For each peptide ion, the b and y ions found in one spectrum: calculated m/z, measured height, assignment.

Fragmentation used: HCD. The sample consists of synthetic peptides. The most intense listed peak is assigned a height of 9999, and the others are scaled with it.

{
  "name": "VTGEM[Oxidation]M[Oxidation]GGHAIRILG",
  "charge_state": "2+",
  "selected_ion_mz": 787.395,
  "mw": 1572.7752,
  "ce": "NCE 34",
  "mz_array": [189.123, 201.123, 258.145, 387.187, 390.248, 447.269, 458.309, 520.787, 534.223, 571.393, 594.305, 636.795, 642.430, 658.826, 687.337, 693.337, 737.861, 749.879, 779.489, 836.510, 893.532, 932.360, 1040.567, 1187.602],
  "intensity_array": [700, 3100, 400, 1700, 500, 600, 6699, 1200, 400, 5097, 900, 3000, 7402, 500, 1700, 1100, 1800, 500, 4399, 3501, 9999, 500, 2300, 600],
  "label": ["y2", "b2", "b3", "b4", "y7^2+", "y9^2+", "y4", "y10^2+", "b5", "y5", "y11^2+", "b12^2+", "y6", "y12^2+", "y13^2+", "b13^2+", "y14^2+", "b14^2+", "y7", "y8", "y9", "b9", "y10", "y11"]
}

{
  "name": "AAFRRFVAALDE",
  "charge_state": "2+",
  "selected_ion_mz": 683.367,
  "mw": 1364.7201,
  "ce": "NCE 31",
  "mz_array": [143.081, 148.060, 263.087, 376.171, 424.748, 447.209, 460.267, 495.785, 518.246, 552.327, 602.352, 609.841, 612.330, 920.484],
  "intensity_array": [200, 1100, 1000, 200, 200, 100, 300, 500, 200, 800, 100, 9999, 100, 300],
  "label": ["b2", "y1", "y2", "y3", "b7^2+", "y4", "b8^2+", "b9^2+", "y5", "b10^2+", "b5", "b11^2+", "y10^2+", "y8"]
}

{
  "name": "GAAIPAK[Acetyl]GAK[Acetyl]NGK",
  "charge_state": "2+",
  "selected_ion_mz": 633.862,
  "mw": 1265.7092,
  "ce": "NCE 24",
  "mz_array": [200.103, 313.187, 318.177, 477.772, 488.283, 534.314, 616.341, 651.382, 786.447, 857.484, 949.547, 954.537, 1067.621],
  "intensity_array": [2900, 2099, 100, 7299, 100, 1000, 700, 200, 200, 300, 100, 9999, 200],
  "label": ["b3", "b4", "y3", "y9^2+", "y4", "y10^2+", "y6", "b7", "y7", "y8", "b10", "y9", "y10"]
}

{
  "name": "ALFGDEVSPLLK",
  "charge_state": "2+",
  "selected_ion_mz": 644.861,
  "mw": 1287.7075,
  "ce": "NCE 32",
  "mz_array": [147.113, 185.128, 260.197, 332.197, 373.281, 389.218, 470.334, 504.245, 552.800, 557.366, 633.288, 656.434, 785.477, 819.388, 900.504, 957.525, 1104.594],
  "intensity_array": [1500, 5000, 2800, 500, 600, 300, 8398, 200, 1300, 7201, 200, 3501, 2400, 100, 3300, 9999, 5200],
  "label": ["y1", "b2", "y2", "b3", "y3", "b4", "y4", "b5", "y10^2+", "y5", "b6", "y6", "y7", "b8", "y8", "y9", "y10"]
}

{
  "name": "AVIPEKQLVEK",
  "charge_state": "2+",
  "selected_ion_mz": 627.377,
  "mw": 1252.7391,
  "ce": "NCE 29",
  "mz_array": [147.113, 171.113, 276.155, 284.197, 375.224, 485.782, 488.308, 542.324, 591.858, 616.366, 744.461, 873.504, 879.530, 970.557, 978.598, 1083.641, 1107.641],
  "intensity_array": [600, 3000, 500, 900, 200, 8798, 200, 2700, 100, 300, 800, 600, 200, 9999, 200, 900, 200],
  "label": ["y1", "b2", "y2", "b3", "y3", "y8^2+", "y4", "y9^2+", "y10^2+", "y5", "y6", "y7", "b8", "y8", "b9", "y9", "b10"]
}

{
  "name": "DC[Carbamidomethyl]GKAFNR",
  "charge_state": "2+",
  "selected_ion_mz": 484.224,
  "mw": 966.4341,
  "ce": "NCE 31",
  "mz_array": [175.119, 276.065, 289.162, 318.185, 333.086, 346.696, 426.711, 436.230, 507.267, 532.218, 635.362, 692.384],
  "intensity_array": [1999, 2199, 600, 500, 500, 1500, 9999, 2199, 7402, 600, 1700, 7699],
  "label": ["y1", "b2", "y2", "y5^2+", "b3", "y6^2+", "y7^2+", "y3", "y4", "b5", "y5", "y6"]
}

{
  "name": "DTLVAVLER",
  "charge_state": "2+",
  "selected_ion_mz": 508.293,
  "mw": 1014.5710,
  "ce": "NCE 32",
  "mz_array": [175.119, 217.082, 304.162, 330.166, 417.246, 429.234, 500.271, 516.314, 587.351, 686.420, 799.504],
  "intensity_array": [900, 1899, 400, 1700, 1200, 500, 300, 2400, 9999, 6401, 2099],
  "label": ["y1", "b2", "y2", "b3", "y3", "b4", "b5", "y4", "y5", "y6", "y7"]
}

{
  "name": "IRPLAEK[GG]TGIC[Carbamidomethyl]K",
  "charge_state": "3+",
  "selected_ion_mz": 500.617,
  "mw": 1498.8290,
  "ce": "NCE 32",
  "mz_array": [147.113, 270.192, 276.187, 289.652, 307.143, 340.708, 410.721, 420.228, 461.777, 475.242, 477.249, 480.329, 512.301, 540.812, 551.366, 578.297, 597.354, 615.829, 680.409, 693.880, 820.435, 922.547, 949.477, 1020.514, 1080.616],
  "intensity_array": [1999, 2500, 400, 400, 6201, 300, 1200, 1100, 1200, 500, 6498, 3100, 400, 200, 5097, 9999, 600, 300, 5600, 1899, 1600, 500, 600, 400, 300],
  "label": ["y1", "b2", "b5^2+", "y5^2+", "y2", "b6^2+", "y6^2+", "y3", "b7^2+", "y7^2+", "y4", "b4", "b8^2+", "b9^2+", "b5", "y5", "b10^2+", "y10^2+", "b6", "y11^2+", "y6", "b7", "y7", "y8", "b9"]
}

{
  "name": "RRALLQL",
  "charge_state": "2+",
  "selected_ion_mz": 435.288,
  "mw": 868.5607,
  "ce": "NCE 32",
  "mz_array": [132.102, 249.169, 260.160, 305.711, 313.210, 369.740, 373.245, 384.247, 497.331, 610.415, 713.467, 738.473],
  "intensity_array": [3281, 1719, 2031, 4843, 625, 9999, 312, 312, 625, 2344, 625, 312],
  "label": ["y1", "b4^2+", "y2", "b5^2+", "b2", "b6^2+", "y3", "b3", "b4", "b5", "y6", "b6"]
}

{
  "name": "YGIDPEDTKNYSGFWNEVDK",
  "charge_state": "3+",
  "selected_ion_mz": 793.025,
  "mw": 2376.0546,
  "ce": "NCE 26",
  "mz_array": [147.113, 221.092, 262.140, 334.176, 361.208, 449.203, 490.251, 567.259, 604.294, 648.791, 675.298, 692.307, 743.852, 790.373, 794.376, 851.889, 916.410, 937.441, 964.937, 994.463, 1022.450, 1078.992, 1081.495, 1107.503, 1133.511, 1244.558, 1358.601, 1440.628],
  "intensity_array": [300, 1999, 500, 900, 300, 3601, 200, 100, 600, 200, 200, 300, 100, 1000, 800, 400, 400, 300, 9999, 1200, 4399, 700, 1200, 1800, 200, 300, 400, 100],
  "label": ["y1", "b2", "y2", "b3", "y3", "b4", "y4", "b10^2+", "y5", "b11^2+", "b6", "b12^2+", "y12^2+", "y6", "y13^2+", "y14^2+", "y15^2+", "y7", "y16^2+", "y8", "y17^2+", "y18^2+", "y9", "y19^2+", "b10", "y10", "y11", "b13"]
}

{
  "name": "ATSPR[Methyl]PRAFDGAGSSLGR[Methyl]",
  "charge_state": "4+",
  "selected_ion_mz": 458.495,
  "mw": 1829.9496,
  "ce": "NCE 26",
  "mz_array": [173.092, 180.124, 189.135, 223.640, 246.156, 267.156, 359.240, 390.872, 446.272, 462.569, 533.304, 553.629, 557.294, 585.804, 587.311, 590.326, 621.323, 649.834, 693.350, 736.866],
  "intensity_array": [300, 500, 500, 500, 6601, 400, 4499, 200, 4299, 200, 1100, 400, 2199, 9999, 300, 1400, 6201, 8598, 2500, 2500],
  "label": ["b2", "y3^2+", "y1", "y4^2+", "y2", "y5^2+", "y3", "b11^3+", "y4", "b14^3+", "y5", "y16^3+", "b10^2+", "b11^2+", "y17^3+", "y6", "b12^2+", "b13^2+", "b14^2+", "b15^2+"]
}